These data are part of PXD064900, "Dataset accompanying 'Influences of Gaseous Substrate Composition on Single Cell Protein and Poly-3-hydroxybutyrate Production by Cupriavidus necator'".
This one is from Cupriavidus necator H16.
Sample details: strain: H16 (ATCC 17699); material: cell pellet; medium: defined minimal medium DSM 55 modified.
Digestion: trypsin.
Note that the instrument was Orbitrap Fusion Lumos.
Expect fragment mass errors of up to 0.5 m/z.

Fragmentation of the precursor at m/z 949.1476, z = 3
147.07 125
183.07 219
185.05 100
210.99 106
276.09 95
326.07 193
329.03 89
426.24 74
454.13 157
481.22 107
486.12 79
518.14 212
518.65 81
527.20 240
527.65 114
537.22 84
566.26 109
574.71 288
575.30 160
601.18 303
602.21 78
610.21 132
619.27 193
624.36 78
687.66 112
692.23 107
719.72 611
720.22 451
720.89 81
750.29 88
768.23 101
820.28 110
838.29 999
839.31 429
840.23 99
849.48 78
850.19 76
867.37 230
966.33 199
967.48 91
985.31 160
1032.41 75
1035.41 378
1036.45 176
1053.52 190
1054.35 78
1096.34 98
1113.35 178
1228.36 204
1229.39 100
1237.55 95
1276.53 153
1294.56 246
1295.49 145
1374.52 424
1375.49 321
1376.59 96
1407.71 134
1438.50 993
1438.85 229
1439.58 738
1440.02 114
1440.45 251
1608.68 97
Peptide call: LAGPAAEGTVVSLAGLPLDQM(ox)PGGSTYEK 99%
Chemical formula: C124H201N31O43S
Share of listed intensity explained: 57%
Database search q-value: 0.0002
Protein: ABC-type transporter, periplasmic component: HAAT family (H16_A3630, Q0K5N4)
Protein positions: 267-295
Organism: Cupriavidus necator
Precursor neutral mass: 2844.421 Da
Order taken from the database: L1-A2, G3-A6, G8-T9, L13-A14, P17-L18, P22-Y27
Peak labels: [(147.07, "y1"), (276.09, "y2"), (838.29, "y8"), (985.31, "y9"), (1113.35, "y10"), (1228.36, "y11"), (1438.50, "y13"), (719.72, "y13^2+"), (1608.68, "y15"), (185.05, "b2"), (481.22, "b6"), (610.21, "b7"), (768.23, "b9"), (867.37, "b10"), (966.33, "b11"), (1053.52, "b12"), (527.20, "b12^2+"), (1237.55, "b14"), (619.27, "b14^2+"), (1294.56, "b15"), (1407.71, "b16"), (820.28, "y8-H2O"), (1096.34, "y10-NH3"), (750.29, "b9-H2O"), (849.48, "b10-H2O"), (1035.41, "b12-H2O"), (1276.53, "b15-H2O or b27-H2O^2+"), (839.31, "y8 M+1"), (967.48, "b11 M+1"), (1036.45, "b12-H2O M+1"), (1054.35, "b12 M+1"), (1229.39, "y11 M+1"), (1295.49, "b15 M+1")]